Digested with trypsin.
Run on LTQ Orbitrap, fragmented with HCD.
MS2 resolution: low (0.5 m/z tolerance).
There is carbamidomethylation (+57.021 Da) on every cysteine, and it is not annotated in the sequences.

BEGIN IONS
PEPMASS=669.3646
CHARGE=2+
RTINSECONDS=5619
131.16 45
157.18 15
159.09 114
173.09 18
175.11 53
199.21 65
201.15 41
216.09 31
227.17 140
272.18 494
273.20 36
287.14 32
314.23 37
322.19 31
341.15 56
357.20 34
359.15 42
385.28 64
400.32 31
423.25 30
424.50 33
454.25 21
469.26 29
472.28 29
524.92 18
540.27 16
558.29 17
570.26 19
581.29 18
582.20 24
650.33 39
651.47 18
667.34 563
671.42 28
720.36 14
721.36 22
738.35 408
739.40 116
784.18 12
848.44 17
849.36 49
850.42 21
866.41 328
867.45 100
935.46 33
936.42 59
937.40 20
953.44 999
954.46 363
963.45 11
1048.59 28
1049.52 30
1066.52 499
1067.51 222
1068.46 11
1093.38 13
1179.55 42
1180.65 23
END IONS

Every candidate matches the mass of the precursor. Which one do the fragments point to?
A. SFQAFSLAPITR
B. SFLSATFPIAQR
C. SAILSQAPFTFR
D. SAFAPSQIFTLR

C
Matches (b and y ions) = 2 for A, 1 for B, 15 for C and 3 for D.

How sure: 99%
Peak assignments: 175.11 is y1, 322.19 is y2, 423.25 is y3, 570.26 is y4, 667.34 is y5, 738.35 is y6, 866.41 is y7, 953.44 is y8, 1066.52 is y9, 1179.55 is y10, 159.09 is b2, 272.18 is b3, 385.28 is b4, 472.28 is b5, 671.42 is b7, 650.33 is y5-NH3, 720.36 is y6-H2O, 721.36 is y6-NH3, 848.44 is y7-H2O, 849.36 is y7-NH3, 935.46 is y8-H2O, 936.42 is y8-NH3, 1048.59 is y9-H2O, 1049.52 is y9-NH3, 454.25 is b5-H2O, 582.20 is b6-H2O, 131.16 is a2, 357.20 is a4, 651.47 is y5-NH3 13C, 739.40 is y6 13C, 850.42 is y7-NH3 13C, 867.45 is y7 13C, 937.40 is y8-NH3 13C, 954.46 is y8 13C, 1067.51 is y9 13C, 1180.65 is y10 13C